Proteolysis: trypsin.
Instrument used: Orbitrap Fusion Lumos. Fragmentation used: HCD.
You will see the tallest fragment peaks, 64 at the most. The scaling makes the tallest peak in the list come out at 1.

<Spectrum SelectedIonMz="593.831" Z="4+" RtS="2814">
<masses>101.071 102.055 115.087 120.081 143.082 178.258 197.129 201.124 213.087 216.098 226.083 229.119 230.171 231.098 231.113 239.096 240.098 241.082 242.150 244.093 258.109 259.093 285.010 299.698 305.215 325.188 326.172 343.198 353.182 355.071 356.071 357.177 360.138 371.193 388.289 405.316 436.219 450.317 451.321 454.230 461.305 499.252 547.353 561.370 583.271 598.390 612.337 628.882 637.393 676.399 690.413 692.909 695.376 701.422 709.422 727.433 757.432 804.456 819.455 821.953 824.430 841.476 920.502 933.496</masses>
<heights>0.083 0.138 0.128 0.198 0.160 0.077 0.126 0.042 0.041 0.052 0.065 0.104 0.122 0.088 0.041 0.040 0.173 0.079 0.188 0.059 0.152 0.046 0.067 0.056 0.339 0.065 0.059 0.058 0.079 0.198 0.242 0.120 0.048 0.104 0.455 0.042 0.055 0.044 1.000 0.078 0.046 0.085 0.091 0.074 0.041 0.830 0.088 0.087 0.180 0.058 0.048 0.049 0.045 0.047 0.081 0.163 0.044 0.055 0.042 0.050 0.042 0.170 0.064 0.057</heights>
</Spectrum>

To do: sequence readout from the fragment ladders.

The precursor m/z of 593.831 at charge 4+ translates to a neutral mass of 2371.295 Da.

We read the y series from the C-terminus, starting from water plus a proton (19.018):
y1 451.321: +432.303 = K(+304.21)
y2 598.390: +147.069 = F
y3 727.433: +129.043 = E
y4 841.476: +114.043 = N
What is left from the last y ion to MH+: 1530.83 = an unassigned stretch

For the b series, read from the N-terminus and start from a proton (1.007):
b2 143.082: +142.075 = maybe A + A
b3 242.150: +99.068 = V
b4 371.193: +129.043 = E
b5 499.252: +128.059 = Q
b6 612.337: +113.085 = L/I

Across the two ladders, b 612.337 to the complement of y 841.476: 919.50 = an unassigned stretch

These steps get as far as [gap 142.075]VEQL[gap 919.50]NEFK(+304.21), leaving the gaps open. L stands for leucine or isoleucine, which have the same mass.

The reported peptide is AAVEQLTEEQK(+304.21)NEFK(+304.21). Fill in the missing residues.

AA accounts for the 142.075 gap (calc. 142.074).
TEEQK(+304.21) accounts for the 919.50 gap (calc. 919.494).
Peptide mass: 2371.288 Da (calculated).

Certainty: firm
Peak identities: Q immonium = 101.07 | E immonium = 102.06 | a2 = 115.09 | F immonium = 120.08 | b2 = 143.08 | int VE-CO = 201.12 | int TE-H2O = 213.09 | int NE-CO = 216.10 | int NE-H2O = 226.08 | int VE = 229.12 | int TE = 231.10 | int EQ-H2O = 240.10 | int EE-H2O = 241.08 | b3 = 242.15 | int NE = 244.09 | int EQ = 258.11 | int EE = 259.09 | y2^2 = 299.70 | cleaved tag = 305.22 | a4 = 343.20 | b4-H2O = 353.18 | int VEQ = 357.18 | int TEE = 360.14 | b4 = 371.19 | y1 = 451.32 | b5 = 499.25 | int K(+304.21)N = 547.35 | int QK(+304.21) = 561.37 | y2 = 598.39 | b6 = 612.34 | y5-NH3^2 = 628.88 | y5^2 = 637.39 | int K(+304.21)NE = 676.40 | int EQK(+304.21) = 690.41 | y6-NH3^2 = 692.91 | b7-H2O = 695.38 | y6^2 = 701.42 | y3-H2O = 709.42 | y3 = 727.43 | y7-NH3^2 = 757.43 | int EQK(+304.21)N = 804.46 | int EEQK(+304.21) = 819.46 | y8-NH3^2 = 821.95 | y4 = 841.48